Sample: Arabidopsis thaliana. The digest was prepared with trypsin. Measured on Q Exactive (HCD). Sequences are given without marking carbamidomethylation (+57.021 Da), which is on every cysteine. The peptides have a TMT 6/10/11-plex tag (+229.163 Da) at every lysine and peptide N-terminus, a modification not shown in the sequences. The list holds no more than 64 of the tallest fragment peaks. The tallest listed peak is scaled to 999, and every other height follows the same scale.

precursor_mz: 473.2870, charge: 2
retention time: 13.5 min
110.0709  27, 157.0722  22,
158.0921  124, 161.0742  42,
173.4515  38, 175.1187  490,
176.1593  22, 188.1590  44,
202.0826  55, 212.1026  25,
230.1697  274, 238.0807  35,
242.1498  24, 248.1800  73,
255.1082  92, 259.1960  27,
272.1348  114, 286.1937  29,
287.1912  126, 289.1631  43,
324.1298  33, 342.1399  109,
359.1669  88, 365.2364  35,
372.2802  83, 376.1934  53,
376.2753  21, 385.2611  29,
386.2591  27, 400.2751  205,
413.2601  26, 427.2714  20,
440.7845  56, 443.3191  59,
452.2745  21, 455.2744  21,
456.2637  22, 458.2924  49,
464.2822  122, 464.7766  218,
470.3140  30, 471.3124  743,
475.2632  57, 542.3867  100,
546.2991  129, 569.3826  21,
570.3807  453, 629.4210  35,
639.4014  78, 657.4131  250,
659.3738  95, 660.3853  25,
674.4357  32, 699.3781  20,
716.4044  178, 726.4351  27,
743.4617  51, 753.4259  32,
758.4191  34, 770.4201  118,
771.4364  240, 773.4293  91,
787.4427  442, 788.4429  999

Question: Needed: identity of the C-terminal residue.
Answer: Arginine, R.

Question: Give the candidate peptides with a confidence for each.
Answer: GLAVSNR (99%)

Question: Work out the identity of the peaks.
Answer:
158.09	y1-NH3
175.12	y1
202.08	int SN
230.17	whole tag
259.20	a1
272.13	y2-NH3
287.19	b1
289.16	y2
359.17	y3-NH3
372.28	a2
376.19	y3
400.28	b2
443.32	a3
464.28	precursor-H2O^2+
464.78	precursor-NH3^2+
471.31	b3
475.26	y4
542.39	a4
546.30	y5
570.38	b4
629.42	a5
639.40	b5-H2O
657.41	b5

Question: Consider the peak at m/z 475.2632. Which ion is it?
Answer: Ion: y4. m/z: 475.2632. Corresponds to the last 4 residues (VSNR), charge 1+.

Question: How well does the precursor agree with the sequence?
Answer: The calculated m/z is 473.2876, so the error is -1.2 ppm.

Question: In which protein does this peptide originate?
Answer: Protein pleiotropic regulator PRL2 (PRL2, Q39190), residues 217 to 223 (not unique: other genes encoding it, 4).

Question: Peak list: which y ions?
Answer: y1, y2, y3, y4 and y5.